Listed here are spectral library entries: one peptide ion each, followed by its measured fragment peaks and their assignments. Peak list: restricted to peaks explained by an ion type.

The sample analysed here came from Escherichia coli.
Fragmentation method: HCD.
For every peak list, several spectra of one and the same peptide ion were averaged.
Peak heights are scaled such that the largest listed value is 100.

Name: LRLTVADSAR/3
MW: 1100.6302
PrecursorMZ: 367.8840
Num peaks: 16
86.0969 100 L/I immonium
88.0397 6 D immonium
112.0870 6 R-NH3 immonium
158.0922 10 y1-NH3
175.1189 36 y1
246.1558 6 y2
253.1654 8 b2-NH3
333.1879 36 y3
430.2031 5 y4-H2O
448.2146 32 y4
466.3136 12 b4-H2O
470.3060 6 internal-RLTV
484.3245 23 b4
519.2517 23 y5
555.3972 10 a5
583.3905 14 b5
Match confidence: 0.99

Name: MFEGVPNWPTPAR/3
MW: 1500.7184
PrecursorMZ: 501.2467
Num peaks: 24
120.0811 37 F immonium
158.0921 7 y1-NH3
159.0917 100 W immonium
169.0971 6 internal-PA
175.1191 51 y1
184.1083 4 internal-PN-CO
187.0713 6 internal-EG
212.1030 27 internal-PN
249.1233 5 internal-FE-CO
251.1217 30 a2
271.1571 4 y5++
277.1181 8 internal-FE
279.1166 9 b2
286.1433 5 internal-EGV
326.1819 15 y3-NH3
334.1397 11 internal-FEG
343.2087 30 y3
433.2095 5 internal-FEGV
444.2575 12 y4
465.1809 8 b4
523.2986 17 y5-H2O
541.3096 76 y5
727.3894 5 y6
938.4779 6 y8
Match confidence: 0.99